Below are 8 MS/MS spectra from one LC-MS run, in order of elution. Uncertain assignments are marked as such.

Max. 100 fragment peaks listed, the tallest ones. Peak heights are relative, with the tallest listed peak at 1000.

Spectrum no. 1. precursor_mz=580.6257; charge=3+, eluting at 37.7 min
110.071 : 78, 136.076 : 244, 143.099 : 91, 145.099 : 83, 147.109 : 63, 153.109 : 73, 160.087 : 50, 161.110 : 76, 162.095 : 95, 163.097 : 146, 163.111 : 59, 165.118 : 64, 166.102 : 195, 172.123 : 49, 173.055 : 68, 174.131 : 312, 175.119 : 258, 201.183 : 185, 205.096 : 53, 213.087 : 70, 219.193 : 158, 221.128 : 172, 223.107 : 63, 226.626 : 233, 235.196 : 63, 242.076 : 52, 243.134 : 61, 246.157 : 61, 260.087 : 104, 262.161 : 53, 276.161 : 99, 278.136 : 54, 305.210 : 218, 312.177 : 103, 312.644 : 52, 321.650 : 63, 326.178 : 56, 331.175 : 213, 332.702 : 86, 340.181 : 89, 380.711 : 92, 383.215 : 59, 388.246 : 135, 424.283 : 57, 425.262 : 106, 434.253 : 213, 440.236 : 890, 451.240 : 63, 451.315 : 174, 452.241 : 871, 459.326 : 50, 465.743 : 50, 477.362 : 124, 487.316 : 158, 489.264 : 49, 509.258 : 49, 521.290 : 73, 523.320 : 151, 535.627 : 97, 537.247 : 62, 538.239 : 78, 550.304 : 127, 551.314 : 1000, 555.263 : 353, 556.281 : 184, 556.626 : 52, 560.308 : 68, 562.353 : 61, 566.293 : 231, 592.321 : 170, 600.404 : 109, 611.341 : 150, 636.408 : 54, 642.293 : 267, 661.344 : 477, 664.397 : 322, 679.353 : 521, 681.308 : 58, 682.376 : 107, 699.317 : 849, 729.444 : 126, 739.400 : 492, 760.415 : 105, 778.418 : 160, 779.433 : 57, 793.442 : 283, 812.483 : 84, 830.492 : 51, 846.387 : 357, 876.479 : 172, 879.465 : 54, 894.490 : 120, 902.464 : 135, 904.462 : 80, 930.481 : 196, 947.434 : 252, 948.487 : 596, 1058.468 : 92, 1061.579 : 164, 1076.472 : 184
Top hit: not identified

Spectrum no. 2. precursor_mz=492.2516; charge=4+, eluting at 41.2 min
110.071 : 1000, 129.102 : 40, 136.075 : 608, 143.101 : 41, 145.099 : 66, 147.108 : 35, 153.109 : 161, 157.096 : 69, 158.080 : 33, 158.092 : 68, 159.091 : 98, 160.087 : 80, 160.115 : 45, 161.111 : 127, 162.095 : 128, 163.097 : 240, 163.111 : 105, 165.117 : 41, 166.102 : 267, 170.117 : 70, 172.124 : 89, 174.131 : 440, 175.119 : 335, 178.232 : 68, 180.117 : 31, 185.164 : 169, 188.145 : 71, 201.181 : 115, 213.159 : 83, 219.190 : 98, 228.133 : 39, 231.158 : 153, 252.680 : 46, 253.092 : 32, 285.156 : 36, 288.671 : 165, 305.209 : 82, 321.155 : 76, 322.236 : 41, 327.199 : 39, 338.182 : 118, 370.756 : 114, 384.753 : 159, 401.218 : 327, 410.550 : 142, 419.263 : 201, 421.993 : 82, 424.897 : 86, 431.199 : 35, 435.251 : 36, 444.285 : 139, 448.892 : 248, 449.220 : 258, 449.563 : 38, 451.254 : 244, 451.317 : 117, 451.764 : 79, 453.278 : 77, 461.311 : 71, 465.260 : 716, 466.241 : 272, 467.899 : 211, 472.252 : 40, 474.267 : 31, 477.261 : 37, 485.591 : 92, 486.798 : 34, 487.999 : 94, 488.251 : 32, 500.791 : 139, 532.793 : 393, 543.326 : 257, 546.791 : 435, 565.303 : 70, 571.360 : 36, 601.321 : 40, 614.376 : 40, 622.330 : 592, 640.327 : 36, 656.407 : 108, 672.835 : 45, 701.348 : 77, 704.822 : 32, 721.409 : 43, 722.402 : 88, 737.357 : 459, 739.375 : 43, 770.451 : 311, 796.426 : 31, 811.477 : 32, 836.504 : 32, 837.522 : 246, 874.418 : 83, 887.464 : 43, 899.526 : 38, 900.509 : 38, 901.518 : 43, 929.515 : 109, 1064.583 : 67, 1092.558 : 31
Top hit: [+304.2054]-RPPLC[+58.0055]YHN[+0.9840]GVQYR (0.90)
Explained peaks: imm. H at 110.071, b5++ at 465.260, imm. Y at 136.075, y5 at 622.330, y6 at 737.357, b6++ at 546.791, y1 at 175.119, y3 at 466.241, y3-NH3 at 449.220, b8+++ at 448.892, b9+++ at 467.899, b4++ at 384.753, b1++ at 231.158, b7+++ at 410.550, y2 at 338.182, b5 at 929.515, prec-NH3++++ at 487.999, y7 at 874.418, whole tag at 305.209, b9++ at 701.348, y2-NH3 at 321.155, b1 at 461.311, y4 at 565.303, GV internal at 157.096, y1-NH3 at 158.092, b8++ at 672.835, a5 at 901.518, GV-CO internal at 129.102, VQ internal at 228.133, GVQ internal at 285.156, prec-NH3++++ 13C at 488.251, y11++ at 704.822, HN[+0.9840] internal at 253.092

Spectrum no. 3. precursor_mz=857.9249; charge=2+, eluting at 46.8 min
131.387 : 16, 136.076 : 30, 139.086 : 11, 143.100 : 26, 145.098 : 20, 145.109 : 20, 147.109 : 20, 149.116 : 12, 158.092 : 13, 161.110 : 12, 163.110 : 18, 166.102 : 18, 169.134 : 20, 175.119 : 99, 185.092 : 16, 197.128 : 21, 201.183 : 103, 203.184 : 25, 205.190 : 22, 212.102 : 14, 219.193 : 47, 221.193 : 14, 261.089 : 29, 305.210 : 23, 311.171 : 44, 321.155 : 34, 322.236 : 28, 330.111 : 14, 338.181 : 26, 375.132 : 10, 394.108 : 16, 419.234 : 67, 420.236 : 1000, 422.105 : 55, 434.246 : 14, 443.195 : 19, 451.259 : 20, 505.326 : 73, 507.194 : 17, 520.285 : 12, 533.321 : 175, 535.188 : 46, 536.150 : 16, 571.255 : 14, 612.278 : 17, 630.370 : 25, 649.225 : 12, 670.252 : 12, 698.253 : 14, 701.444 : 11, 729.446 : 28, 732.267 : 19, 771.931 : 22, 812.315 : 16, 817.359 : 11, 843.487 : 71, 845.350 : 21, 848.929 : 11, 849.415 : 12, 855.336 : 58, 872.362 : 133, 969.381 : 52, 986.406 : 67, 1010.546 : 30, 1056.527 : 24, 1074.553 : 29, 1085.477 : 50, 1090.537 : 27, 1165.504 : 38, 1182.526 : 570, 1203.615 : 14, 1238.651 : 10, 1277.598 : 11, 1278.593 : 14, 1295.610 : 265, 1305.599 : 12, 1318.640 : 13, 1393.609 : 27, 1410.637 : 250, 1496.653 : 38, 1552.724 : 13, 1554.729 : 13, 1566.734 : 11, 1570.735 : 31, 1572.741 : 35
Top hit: [+304.2054]-DIPVNP[+15.9949]M[+15.9949]C[+58.0055]IYR (0.40)
Explained peaks: b1 at 420.236, y9 at 1182.526, y10 at 1295.610, b2 at 533.321, y6 at 872.362, y1 at 175.119, a2 at 505.326, b5 at 843.487, y7 at 986.406, y6-NH3 at 855.336, P[+15.9949]M[+15.9949]C[+58.0055] internal at 422.105, y7-NH3 at 969.381, y8 at 1085.477, P[+15.9949]M[+15.9949]C[+58.0055]I internal at 535.188, PVN internal at 311.171, y9-NH3 at 1165.504, y2-NH3 at 321.155, imm. Y at 136.076, P[+15.9949]M[+15.9949] internal at 261.089, b4 at 729.446, y2 at 338.181, b3 at 630.370, whole tag at 305.210, PV internal at 197.128, PV-CO internal at 169.134, y3 at 451.259, PVNP[+15.9949]M[+15.9949]C[+58.0055] internal at 732.267, y4 at 612.278, NP[+15.9949]M[+15.9949]C[+58.0055] internal at 536.150, PVNP[+15.9949]M[+15.9949] internal at 571.255, y3-NH3 at 434.246, P[+15.9949]M[+15.9949]C[+58.0055]IY internal at 698.253, y10-NH3 at 1278.593, y1-NH3 at 158.092, prec-NH3++ at 849.415, a4 at 701.444, prec-H2O++ at 848.929, NP[+15.9949]M[+15.9949] internal at 375.132

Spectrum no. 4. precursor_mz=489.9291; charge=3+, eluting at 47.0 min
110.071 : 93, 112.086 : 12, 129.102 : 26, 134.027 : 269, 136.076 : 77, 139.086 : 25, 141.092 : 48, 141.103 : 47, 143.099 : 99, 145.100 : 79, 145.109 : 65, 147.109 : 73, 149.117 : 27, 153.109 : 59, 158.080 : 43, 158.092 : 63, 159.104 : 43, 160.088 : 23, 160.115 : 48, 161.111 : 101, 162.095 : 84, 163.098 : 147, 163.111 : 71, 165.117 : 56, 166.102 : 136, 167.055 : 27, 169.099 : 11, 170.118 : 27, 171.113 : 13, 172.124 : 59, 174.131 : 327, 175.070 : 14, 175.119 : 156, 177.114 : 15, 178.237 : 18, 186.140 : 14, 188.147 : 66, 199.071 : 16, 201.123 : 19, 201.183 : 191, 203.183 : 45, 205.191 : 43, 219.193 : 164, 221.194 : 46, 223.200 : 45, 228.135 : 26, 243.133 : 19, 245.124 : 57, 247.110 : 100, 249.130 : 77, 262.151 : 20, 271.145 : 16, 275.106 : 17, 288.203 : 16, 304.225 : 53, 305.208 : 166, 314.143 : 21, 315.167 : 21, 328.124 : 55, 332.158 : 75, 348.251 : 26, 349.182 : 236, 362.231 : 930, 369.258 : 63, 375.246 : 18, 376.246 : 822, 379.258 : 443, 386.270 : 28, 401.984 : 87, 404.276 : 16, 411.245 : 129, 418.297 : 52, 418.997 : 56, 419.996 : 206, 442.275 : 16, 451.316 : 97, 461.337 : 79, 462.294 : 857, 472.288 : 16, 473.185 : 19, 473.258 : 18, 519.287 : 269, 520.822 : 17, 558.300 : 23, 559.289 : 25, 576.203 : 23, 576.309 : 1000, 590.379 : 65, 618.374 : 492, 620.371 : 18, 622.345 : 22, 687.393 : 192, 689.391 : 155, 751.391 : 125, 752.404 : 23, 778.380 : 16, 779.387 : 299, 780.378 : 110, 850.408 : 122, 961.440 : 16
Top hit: [+304.2054]-ALEC[+58.0055]IGGISSR (0.90)
Explained peaks: y6 at 576.309, b1 at 376.246, b3 at 618.374, b4 at 779.387, y5 at 519.287, y3 at 349.182, y1 at 175.119, y7 at 689.391, a4 at 751.391, y8 at 850.408, a2 at 461.337, y3-NH3 at 332.158, a3 at 590.379, y1-NH3 at 158.092, y2-NH3 at 245.124, IGG internal at 228.135, a1 at 348.251, y6-NH3 at 559.289, y6-H2O at 558.300, GGIS internal at 315.167, y2 at 262.151, y9-H2O at 961.440, imm. R-NH3 at 112.086

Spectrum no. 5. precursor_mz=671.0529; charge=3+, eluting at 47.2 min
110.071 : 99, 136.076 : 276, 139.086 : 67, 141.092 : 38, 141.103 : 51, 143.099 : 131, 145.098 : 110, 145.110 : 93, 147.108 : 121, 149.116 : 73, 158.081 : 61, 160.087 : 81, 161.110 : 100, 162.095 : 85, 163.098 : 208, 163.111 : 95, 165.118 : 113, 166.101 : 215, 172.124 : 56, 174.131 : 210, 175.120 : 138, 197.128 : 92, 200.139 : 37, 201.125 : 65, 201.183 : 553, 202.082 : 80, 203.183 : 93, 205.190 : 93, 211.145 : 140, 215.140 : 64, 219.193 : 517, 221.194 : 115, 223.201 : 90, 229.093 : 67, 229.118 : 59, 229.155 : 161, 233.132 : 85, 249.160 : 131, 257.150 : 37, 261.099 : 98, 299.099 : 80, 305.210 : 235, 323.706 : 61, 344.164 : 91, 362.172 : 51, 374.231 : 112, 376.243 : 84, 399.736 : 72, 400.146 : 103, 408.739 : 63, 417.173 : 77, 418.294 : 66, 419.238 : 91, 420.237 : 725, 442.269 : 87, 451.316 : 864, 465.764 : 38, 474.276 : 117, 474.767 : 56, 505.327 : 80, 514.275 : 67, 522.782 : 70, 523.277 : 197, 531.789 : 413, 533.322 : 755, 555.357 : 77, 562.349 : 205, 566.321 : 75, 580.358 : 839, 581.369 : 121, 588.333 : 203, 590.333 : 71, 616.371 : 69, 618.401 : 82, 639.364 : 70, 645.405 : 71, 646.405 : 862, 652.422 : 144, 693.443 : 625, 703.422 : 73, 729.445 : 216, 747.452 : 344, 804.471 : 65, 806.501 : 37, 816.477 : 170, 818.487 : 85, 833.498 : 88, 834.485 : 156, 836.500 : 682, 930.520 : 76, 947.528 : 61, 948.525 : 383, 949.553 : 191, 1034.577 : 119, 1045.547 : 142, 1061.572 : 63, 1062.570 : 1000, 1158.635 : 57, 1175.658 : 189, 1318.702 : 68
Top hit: (itraq8)-DILTSNNIE(me)VE(me)K(itraq8) (0.90)
Explained peaks: b7 at 1062.570, y1 at 451.316, b3 at 646.405, b2 at 533.322, b1 at 420.237, y4 at 836.500, y3 at 693.443, b6 at 948.525, b4 at 747.452, whole tag at 305.210, b4-H2O at 729.445, b8 at 1175.658, b5-H2O at 816.477, IE(me)-CO internal at 229.155, b5 at 834.485, b7-NH3 at 1045.547, a7 at 1034.577, LT-H2O internal at 197.128, y4-H2O at 818.487, SN internal at 202.082, a2 at 505.327, TSNN internal at 417.173, b6-H2O at 930.520, b9 at 1318.702, NN internal at 229.093, LT internal at 215.140, b8-NH3 at 1158.635, IE(me) internal at 257.150

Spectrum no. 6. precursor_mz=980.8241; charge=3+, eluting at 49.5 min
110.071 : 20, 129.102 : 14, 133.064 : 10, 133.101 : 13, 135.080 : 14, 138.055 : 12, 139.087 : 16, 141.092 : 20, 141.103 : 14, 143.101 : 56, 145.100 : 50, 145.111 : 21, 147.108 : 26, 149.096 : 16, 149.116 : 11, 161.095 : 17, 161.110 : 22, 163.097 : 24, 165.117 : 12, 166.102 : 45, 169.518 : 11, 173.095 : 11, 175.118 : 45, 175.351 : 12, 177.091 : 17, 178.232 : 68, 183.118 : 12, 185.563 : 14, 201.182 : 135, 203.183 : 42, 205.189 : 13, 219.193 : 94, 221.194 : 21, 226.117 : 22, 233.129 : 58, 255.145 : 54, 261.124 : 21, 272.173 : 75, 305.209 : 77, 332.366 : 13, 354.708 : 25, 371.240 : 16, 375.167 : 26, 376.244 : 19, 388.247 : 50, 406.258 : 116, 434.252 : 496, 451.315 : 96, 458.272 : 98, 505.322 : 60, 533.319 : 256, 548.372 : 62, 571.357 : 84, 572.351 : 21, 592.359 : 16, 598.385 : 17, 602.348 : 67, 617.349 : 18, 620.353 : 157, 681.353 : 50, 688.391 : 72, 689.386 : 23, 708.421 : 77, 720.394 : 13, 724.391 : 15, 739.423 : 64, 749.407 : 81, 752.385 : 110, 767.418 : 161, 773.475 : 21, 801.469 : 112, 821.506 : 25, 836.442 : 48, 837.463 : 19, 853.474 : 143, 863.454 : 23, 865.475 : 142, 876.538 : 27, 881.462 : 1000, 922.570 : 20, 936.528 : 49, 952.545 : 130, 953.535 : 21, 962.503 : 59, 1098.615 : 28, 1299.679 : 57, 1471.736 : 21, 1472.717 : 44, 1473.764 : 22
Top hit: (itraq8)-TM(ox)QALPYNTQGN(deam)SNNYLHLSVPR at M+1 (0.75) / (itraq8)-TM(ox)QALPYN(deam)TQGNSNNYLHLSVPR at M+1 (0.10)
Explained peaks (best match): b5 at 865.475, b1 at 406.258, b4 at 752.385, y4 at 458.272, y5 at 571.357, y6 at 708.421, y2 at 272.173, b4-CH4SO at 688.391, y11 at 1299.679, y2-NH3 at 255.145, b3 at 681.353, y1 at 175.118, y9 at 1098.615, y6++ at 354.708, y7 at 821.506, y13 at 1471.736, imm. H at 110.071, y3 at 371.240

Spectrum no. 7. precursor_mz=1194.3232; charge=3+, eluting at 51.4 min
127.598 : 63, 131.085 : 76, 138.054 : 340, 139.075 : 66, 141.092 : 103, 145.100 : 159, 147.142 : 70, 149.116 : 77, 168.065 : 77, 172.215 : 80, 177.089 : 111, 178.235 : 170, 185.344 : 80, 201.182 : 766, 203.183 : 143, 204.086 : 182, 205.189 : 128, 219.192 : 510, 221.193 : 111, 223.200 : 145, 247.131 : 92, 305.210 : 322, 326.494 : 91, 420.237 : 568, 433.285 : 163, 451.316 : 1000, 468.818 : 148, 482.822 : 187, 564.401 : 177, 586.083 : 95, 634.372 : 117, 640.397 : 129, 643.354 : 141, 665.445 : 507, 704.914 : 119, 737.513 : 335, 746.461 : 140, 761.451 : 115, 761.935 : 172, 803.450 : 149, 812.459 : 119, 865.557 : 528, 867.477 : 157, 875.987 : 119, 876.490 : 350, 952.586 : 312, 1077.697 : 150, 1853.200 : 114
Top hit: (itraq8)-K(itraq8)QVLSN(deam)ENTQLNSNNGYLSTVTIK(itraq8) at M+2 (0.85)
Explained peaks: y1 at 451.316, b2 at 865.557, y3 at 665.445, b10++ at 876.490, b1 at 737.513, whole tag at 305.210, y6 at 952.586, b3++ at 482.822, y2 at 564.401, b8++ at 761.935, b2++ at 433.285, b10-H2O++ at 867.477, b9-H2O++ at 803.450, b6++ at 640.397, b7++ at 704.914, b9++ at 812.459, y9-H2O++ at 634.372

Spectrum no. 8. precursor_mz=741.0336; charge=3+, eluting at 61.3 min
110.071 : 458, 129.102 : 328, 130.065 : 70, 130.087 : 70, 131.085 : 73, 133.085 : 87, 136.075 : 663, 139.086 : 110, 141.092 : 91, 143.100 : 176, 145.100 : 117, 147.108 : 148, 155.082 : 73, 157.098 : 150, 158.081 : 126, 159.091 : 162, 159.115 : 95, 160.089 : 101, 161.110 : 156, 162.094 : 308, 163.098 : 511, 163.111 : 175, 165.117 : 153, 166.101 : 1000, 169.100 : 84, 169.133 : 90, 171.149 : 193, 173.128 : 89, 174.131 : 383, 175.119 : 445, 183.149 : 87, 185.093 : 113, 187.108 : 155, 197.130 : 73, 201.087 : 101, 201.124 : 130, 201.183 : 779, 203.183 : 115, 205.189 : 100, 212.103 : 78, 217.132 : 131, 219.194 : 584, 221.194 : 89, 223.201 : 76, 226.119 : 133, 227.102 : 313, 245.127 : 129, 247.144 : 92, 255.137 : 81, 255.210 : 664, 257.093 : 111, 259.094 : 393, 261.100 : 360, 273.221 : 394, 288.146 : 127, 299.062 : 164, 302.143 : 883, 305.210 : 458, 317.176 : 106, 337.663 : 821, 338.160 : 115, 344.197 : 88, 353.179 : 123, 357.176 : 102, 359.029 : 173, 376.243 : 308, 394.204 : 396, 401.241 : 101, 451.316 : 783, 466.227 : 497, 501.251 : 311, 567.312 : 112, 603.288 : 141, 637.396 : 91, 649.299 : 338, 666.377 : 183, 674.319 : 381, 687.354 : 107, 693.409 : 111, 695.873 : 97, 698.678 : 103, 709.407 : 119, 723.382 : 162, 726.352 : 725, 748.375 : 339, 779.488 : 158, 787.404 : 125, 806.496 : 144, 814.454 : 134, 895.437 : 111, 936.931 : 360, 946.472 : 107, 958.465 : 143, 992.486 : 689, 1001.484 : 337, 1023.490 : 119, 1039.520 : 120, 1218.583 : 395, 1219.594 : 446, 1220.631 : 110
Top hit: [+304.2054]-C[+58.0055]HALVDPEPFVALC[+58.0055]ER at M+2 (0.90)
Explained peaks: b2++ at 302.143, b3++ at 337.663, y8 at 992.486, b1 at 466.227, imm. H at 110.071, whole tag at 305.210, y10 13C at 1219.594, y1 at 175.119, b4++ at 394.204, y10 at 1218.583, b3 at 674.319, y6 at 748.375, y5 at 649.299, b6 at 1001.484, b6++ at 501.251, b14++ at 958.465, b2 at 603.288, b4 at 787.404, y7 at 895.437, PFV internal at 344.197

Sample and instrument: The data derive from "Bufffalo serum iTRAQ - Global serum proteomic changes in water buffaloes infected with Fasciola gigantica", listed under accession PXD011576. The sample under study is from Bos taurus. The sample: material: serum; extract: abundant protein depletion (ProteoMiner), tryptic peptides. Protease for the digest: trypsin. Recorded with HCD fragmentation (instrument: LTQ Orbitrap).